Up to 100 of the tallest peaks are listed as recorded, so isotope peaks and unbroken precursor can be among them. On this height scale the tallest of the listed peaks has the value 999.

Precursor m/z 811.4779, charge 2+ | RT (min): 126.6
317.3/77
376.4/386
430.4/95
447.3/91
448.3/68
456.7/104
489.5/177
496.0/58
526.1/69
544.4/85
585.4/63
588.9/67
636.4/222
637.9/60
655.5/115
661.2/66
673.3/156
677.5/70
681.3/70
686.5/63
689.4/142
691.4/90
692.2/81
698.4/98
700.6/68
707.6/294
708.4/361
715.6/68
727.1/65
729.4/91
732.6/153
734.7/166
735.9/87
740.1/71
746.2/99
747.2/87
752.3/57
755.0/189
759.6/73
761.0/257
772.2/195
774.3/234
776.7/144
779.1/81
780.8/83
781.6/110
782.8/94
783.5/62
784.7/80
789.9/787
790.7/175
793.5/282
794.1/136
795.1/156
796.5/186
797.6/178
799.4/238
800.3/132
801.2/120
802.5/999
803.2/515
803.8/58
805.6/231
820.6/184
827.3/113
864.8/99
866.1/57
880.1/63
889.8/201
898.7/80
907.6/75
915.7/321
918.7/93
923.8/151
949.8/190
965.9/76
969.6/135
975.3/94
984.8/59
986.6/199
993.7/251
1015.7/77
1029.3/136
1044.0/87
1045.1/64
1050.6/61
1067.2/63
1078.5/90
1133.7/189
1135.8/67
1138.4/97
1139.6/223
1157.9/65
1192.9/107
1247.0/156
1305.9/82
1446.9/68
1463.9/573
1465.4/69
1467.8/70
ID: [TMT6plex]-SLNEEIAFLK[TMT6plex], probability 99%
Modifications: a TMT 6/10/11-plex tag on the N-terminus and a TMT 6/10/11-plex tag on K10
Chemical formula: C69[13C]8H126N14[15N]2O21
Calculated monoisotopic mass: 1620.9493 Da
Error: -4.9 ppm
Explained intensity: 20%
Protein match: Desmin (Des, P31001)
Location: 230-239
Cleavage: one end was not made by the enzyme
Residues whose order the peaks leave open: none
Fragment matches:
b1+ 317.3
y1+ 376.4
b2+ 430.4
y2+ 489.5
b3+ 544.4
y3+ 636.4
b4-H2O+ 655.5
b4+ 673.3
y4+ 707.6
y5+ 820.6
b6+ 915.7
y6+ 949.8
b7-NH3+ 969.6
b7+ 986.6
b8+ 1133.7
y8+ 1192.9
y9+ 1305.9

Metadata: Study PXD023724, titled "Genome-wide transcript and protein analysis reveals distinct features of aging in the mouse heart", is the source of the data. Sample source (organism): Mus musculus. Experimental condition: strain: Diversity Outbred; material: heart; mixed in run: 10 mice of ages 6, 12 and 18 months, both sexes. Proteolysis was carried out with trypsin. Note that the data were acquired on Orbitrap Fusion with CID fragmentation. MS2 resolution: low (0.5 m/z tolerance).